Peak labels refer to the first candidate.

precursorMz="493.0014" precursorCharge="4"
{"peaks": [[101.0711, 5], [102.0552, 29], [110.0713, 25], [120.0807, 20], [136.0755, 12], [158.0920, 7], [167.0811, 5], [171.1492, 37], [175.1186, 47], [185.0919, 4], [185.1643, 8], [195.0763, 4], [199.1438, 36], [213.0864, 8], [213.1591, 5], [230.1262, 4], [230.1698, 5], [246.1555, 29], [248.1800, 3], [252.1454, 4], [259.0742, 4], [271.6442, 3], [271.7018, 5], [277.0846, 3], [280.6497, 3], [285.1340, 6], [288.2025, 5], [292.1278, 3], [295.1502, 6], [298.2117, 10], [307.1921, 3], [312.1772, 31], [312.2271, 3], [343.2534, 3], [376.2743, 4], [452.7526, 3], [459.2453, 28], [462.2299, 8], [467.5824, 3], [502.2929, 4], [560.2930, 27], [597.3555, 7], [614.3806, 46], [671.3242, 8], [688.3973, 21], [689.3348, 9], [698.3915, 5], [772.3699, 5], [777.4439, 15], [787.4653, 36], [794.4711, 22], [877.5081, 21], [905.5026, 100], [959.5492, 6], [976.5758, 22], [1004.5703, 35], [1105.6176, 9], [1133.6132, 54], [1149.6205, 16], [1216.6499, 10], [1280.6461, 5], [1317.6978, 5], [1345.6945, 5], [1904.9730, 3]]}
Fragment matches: 175.1186 is y1 +R | 312.1772 is y2 +H | 459.2453 is y3 +F | 230.1262 is y3^2 | 560.2930 is y4 +T | 280.6497 is y4^2 | 689.3348 is y5 +E | 614.3806 is b3 +[+229.1629]-RLD | 777.4439 is b4 +Y | 905.5026 is b5 +Q | 1004.5703 is b6 +V | 1133.6132 is b7 +E | 1280.6461 is b8 +M[+15.9949] | 158.0920 is y1-NH3 | 295.1502 is y2-NH3 | 271.6442 is y4-H2O^2 | 671.3242 is y5-H2O | 772.3699 is y6-CH4SO | 597.3555 is b3-NH3 | 1216.6499 is b8-CH4SO | 1345.6945 is b9-CH4SO | 877.5081 is a5 | 976.5758 is a6 | 1105.6176 is a7 | 259.0742 is EM[+15.9949]-H2O internal | 277.0846 is EM[+15.9949] internal | 285.1340 is FH internal | 292.1278 is YQ internal | 101.0711 is immonium Q | 102.0552 is immonium E | 110.0713 is immonium H | 120.0807 is immonium F | 136.0755 is immonium Y | 230.1698 is intact tag
Assignment: [+229.1629]-RLDYQVEM[+15.9949]ETFHR
ID confidence: very high
Competing matches: n/a
Monoisotopic mass: 1967.9726 Da
Precursor error: +2.0 ppm
Share of listed intensity explained: 67%
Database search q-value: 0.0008
Protein's organism: Nematostella vectensis
Stretches of unproven order: R1-D3

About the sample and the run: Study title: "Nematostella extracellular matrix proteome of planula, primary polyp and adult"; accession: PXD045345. Species: Nematostella vectensis. Peptides were generated by digestion with trypsin. Acquisition was done on Q Exactive.